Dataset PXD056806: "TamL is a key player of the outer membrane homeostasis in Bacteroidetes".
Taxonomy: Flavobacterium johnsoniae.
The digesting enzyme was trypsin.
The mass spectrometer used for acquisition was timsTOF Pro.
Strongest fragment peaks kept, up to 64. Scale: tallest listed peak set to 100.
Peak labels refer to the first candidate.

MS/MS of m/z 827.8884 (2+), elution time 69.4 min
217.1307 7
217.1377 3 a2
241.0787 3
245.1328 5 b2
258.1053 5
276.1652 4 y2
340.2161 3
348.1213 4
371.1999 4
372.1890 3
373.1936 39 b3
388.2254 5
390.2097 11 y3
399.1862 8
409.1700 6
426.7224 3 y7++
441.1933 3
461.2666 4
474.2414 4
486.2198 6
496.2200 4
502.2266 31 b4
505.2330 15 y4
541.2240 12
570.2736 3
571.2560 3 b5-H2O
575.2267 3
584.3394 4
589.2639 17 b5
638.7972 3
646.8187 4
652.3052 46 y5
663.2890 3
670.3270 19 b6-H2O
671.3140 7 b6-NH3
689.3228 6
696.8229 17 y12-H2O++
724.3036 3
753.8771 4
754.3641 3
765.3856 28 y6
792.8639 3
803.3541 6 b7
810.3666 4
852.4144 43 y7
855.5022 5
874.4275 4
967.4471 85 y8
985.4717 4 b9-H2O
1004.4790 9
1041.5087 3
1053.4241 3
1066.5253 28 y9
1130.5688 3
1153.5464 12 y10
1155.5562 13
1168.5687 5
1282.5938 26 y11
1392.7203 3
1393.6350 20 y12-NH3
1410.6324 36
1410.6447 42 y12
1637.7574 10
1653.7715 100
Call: MLQESVDSLFDNTR (very high)
Elemental formula: C69H111N19O26S
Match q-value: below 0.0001
Observed mass: 1653.762 Da
Order taken from the database: M1-L2, T13-R14